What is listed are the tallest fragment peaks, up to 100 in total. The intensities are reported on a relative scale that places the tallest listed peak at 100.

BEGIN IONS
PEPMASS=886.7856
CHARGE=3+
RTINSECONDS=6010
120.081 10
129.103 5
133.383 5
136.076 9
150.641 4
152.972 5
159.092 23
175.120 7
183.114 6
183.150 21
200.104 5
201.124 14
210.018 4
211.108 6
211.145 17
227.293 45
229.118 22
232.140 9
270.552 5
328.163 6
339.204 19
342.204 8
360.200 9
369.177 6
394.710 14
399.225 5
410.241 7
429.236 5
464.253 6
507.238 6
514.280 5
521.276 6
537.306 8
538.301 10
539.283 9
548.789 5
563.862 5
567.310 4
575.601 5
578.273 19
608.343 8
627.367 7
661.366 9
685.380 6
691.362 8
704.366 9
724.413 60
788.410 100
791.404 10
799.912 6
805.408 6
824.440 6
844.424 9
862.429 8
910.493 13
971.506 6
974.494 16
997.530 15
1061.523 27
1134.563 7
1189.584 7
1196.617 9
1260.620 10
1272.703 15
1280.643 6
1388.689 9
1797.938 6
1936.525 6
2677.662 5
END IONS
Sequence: EVLSAGFSAPTPIQAQSWPIAM(+15.99)QGR (almost certain)
Precursor error: +2.9 ppm
Fragment annotation:
m/z 175.120: y1 +R
m/z 232.140: y2 +G
m/z 360.200: y3 +Q
m/z 507.238: y4 +M(+15.99)
m/z 578.273: y5 +A
m/z 691.362: y6 +I
m/z 788.410: y7 +P
m/z 394.710: y7++
m/z 974.494: y8 +W
m/z 1061.523: y9 +S
m/z 1189.584: y10 +Q
m/z 1260.620: y11 +A
m/z 1388.689: y12 +Q
m/z 799.912: y14++ +PI
m/z 229.118: b2 +EV
m/z 342.204: b3 +L
m/z 429.236: b4 +S
m/z 704.366: b7 +AGF
m/z 791.404: b8 +S
m/z 862.429: b9 +A
m/z 724.413: y7-CH4SO
m/z 910.493: y8-CH4SO
m/z 997.530: y9-CH4SO
m/z 1196.617: y11-CH4SO
m/z 211.108: b2-H2O
m/z 539.283: b6-H2O
m/z 844.424: b9-H2O
m/z 201.124: a2
m/z 183.150: PI-CO internal
m/z 200.104: QA internal
m/z 211.145: PI internal
m/z 328.163: QAQ internal
m/z 339.204: PIQ internal
m/z 410.241: PIQA internal
m/z 537.306: PTPIQ internal
m/z 538.301: PIQAQ internal
m/z 608.343: PTPIQA internal
m/z 120.081: imm F
m/z 159.092: imm W

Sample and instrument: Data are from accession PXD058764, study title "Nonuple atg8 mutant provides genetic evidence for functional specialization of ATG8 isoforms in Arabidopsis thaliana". The material is from Arabidopsis thaliana. Cleaved with trypsin. Mass spectrometer: Orbitrap Exploris 480. Fragmentation method: HCD.